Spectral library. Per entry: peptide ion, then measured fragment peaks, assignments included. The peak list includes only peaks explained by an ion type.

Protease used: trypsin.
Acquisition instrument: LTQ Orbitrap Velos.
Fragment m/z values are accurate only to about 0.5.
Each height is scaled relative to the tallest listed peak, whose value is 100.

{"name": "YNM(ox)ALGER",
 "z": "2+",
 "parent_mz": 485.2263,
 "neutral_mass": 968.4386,
 "msms": [[175.0, 4, "y1"], [261.0, 6, "b2-NH3"], [278.0, 20, "b2"], [304.1, 5, "y2"], [346.7, 11, "y6++"], [361.2, 57, "y3"], [362.0, 7, "y3 iso1"], [403.7, 10, "y7++"], [408.2, 4, "b3-NH3"], [425.1, 18, "b3"], [426.3, 3, "b3 iso1"], [456.2, 3, "y4-H2O"], [474.3, 26, "y4"], [476.5, 100, "parent-H2O++"], [496.1, 9, "b4"], [528.2, 2, "y5-NH3"], [545.3, 45, "y5"], [546.2, 8, "y5 iso1"], [581.2, 5, "a5"], [592.2, 15, "b5-NH3"], [593.1, 4, "b5-NH3 iso1"], [609.2, 26, "b5"], [610.1, 4, "b5 iso1"], [666.3, 2, "b6"], [692.3, 56, "y6"], [693.3, 12, "y6 iso1"], [778.3, 4, "b7-NH3"], [795.3, 7, "b7"], [806.4, 8, "y7"]]}
How sure: 99%